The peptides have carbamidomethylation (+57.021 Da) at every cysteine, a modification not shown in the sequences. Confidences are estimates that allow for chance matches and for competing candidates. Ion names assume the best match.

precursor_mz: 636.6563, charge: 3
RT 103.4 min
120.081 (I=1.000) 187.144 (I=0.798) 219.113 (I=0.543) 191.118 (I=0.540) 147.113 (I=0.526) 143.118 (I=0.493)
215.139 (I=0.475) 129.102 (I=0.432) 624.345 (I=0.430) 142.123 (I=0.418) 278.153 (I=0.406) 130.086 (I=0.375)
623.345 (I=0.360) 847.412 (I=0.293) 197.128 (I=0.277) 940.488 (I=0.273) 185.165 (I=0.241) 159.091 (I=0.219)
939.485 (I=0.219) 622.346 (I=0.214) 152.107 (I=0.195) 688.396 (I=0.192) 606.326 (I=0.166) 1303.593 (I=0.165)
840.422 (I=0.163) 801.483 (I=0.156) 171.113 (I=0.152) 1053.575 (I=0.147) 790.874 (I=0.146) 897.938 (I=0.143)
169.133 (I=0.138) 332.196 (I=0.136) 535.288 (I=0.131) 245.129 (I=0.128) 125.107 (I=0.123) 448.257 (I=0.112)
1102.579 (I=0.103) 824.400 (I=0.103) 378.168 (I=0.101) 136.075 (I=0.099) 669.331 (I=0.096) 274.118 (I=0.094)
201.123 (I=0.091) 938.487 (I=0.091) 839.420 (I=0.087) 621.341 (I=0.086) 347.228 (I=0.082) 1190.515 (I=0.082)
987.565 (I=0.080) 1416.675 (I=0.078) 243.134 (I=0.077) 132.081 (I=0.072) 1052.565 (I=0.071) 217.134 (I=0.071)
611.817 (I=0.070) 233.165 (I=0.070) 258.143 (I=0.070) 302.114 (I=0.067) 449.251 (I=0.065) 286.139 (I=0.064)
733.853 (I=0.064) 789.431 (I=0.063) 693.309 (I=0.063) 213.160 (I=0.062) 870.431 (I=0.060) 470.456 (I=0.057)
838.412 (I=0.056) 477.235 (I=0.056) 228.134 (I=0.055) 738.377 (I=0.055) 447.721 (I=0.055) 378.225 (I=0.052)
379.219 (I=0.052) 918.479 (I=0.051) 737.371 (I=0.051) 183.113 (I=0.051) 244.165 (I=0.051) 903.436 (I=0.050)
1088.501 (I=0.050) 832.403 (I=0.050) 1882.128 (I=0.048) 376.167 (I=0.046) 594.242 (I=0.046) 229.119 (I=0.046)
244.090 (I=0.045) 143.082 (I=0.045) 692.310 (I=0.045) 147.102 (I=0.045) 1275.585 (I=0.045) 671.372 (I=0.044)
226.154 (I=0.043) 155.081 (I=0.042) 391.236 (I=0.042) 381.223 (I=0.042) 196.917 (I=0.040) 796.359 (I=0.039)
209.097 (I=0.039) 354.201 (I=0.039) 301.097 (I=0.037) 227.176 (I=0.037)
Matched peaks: 129.102 [y1-H2O], 130.086 [y1-NH3], 147.113 [y1], 187.144 [a2], 197.128 [b2-H2O], 215.139 [b2], 258.143 [SGL internal], 278.153 [y2], 391.236 [y3], 448.257 [y4], 535.288 [y5], 606.326 [y6], 611.817 [y11++], 669.331 [y12++], 733.853 [y13++], 737.371 [y7], 790.874 [y14++], 824.400 [y8], 838.412 [y15-H2O++], 847.412 [y15++], 897.938 [y16++], 938.487 [b8-NH3]
Candidate peptides: {"LTLNEN[Deamidated]RIESMASGLMK": "secure, 98%"}
Share of listed intensity explained: 33% | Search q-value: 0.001

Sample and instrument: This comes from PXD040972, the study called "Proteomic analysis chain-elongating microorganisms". Conditions of this sample: organism: Clostridium kluyveri-dominated enrichment culture; material: cell pellet; medium: mineral medium. The digesting enzyme was trypsin. Mass spectrometer Q Exactive, fragmentation HCD.